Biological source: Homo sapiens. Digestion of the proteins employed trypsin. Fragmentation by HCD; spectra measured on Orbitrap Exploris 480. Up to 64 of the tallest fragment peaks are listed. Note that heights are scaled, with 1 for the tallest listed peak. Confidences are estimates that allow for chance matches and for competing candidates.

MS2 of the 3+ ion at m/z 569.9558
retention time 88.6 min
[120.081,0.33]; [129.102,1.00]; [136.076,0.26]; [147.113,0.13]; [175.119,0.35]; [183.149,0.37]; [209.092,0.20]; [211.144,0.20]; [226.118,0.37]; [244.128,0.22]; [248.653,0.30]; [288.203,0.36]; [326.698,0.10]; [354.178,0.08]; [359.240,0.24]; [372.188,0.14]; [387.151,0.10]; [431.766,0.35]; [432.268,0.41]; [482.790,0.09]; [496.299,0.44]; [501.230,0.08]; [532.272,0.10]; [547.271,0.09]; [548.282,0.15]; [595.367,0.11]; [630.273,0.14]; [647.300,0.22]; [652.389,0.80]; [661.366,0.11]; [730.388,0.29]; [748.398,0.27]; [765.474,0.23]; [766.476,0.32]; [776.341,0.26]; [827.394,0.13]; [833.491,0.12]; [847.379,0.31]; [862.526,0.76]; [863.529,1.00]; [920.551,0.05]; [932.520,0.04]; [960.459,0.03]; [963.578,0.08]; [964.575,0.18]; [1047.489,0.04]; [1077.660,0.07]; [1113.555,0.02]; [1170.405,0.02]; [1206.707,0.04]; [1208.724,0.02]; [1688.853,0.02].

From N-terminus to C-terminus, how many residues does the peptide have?
It contains 14 residues.

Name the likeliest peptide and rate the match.
YRDIISIAEDEDLR
Estimated probability: 99%

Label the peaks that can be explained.
136.076 is imm Y, 175.119 is y1, 288.203 is y2, 532.272 is y4, 548.282 is b4, 630.273 is y5-NH3, 647.300 is y5, 661.366 is b5, 730.388 is b6-H2O, 748.398 is b6, 776.341 is y6, 847.379 is y7, 932.520 is b8, 960.459 is y8, 1047.489 is y9

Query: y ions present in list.
y1, y2, y4, y5, y6, y7, y8 and y9.

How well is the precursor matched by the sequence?
Compared with the calculated m/z (569.9565), the error amounts to -1.1 ppm.

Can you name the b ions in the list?
b4, b5, b6 and b8.